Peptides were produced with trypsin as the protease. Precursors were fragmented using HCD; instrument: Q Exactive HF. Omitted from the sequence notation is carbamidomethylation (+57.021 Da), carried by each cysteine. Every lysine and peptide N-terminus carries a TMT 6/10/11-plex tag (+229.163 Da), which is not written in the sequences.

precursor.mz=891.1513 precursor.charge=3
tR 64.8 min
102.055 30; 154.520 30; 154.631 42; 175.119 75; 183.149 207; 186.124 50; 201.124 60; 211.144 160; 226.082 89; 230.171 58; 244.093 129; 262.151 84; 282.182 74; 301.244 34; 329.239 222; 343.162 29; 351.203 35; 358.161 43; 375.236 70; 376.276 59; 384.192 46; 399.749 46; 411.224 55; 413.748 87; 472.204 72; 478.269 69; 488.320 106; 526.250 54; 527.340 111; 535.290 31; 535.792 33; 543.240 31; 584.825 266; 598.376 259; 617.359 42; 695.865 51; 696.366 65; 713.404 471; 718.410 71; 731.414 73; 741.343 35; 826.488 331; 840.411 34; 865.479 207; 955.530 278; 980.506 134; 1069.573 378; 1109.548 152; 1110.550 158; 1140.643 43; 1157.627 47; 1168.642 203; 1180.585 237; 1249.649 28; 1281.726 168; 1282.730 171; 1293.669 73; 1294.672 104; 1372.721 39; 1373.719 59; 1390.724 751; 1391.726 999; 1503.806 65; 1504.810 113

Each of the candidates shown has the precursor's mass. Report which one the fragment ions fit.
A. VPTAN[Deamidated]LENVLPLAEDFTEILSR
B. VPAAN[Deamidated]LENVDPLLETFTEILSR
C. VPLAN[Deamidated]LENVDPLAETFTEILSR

A; VPTAN[Deamidated]LENVLPLAEDFTEILSR.

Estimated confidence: secure
Fragment assignments:
- 175.119: y(1)
- 262.151: y(2)
- 375.236: y(3)
- 488.320: y(4)
- 617.359: y(5)
- 718.410: y(6)
- 865.479: y(7)
- 980.506: y(8)
- 1109.548: y(9)
- 1180.585: y(10)
- 1293.669: y(11)
- 1390.724: y(12)
- 695.865: y(12)^2+
- 1503.806: y(13)
- 329.239: b(1)
- 527.340: b(3)
- 598.376: b(4)
- 713.404: b(5)
- 826.488: b(6)
- 955.530: b(7)
- 1069.573: b(8)
- 1168.642: b(9)
- 1281.726: b(10)
- 1372.721: y(12)-H2O
- 301.244: a(1)
- 1140.643: a(9)
- 183.149: int. LP-CO
- 201.124: int. LS
- 211.144: int. LP
- 226.082: int. EN-H2O
- 244.093: int. EN
- 282.182: int. PLA
- 343.162: int. ENV
- 358.161: int. N[Deamidated]LE
- 411.224: int. PLAE
- 472.204: int. N[Deamidated]LEN
- 526.250: int. PLAED
- 102.055: immonium E
- 230.171: whole tag
- 696.366: y(12)^2+ M+1
- 1110.550: y(9) M+1
- 1282.730: b(10) M+1
- 1294.672: y(11) M+1
- 1373.719: y(12)-H2O M+1
- 1391.726: y(12) M+1
- 1504.810: y(13) M+1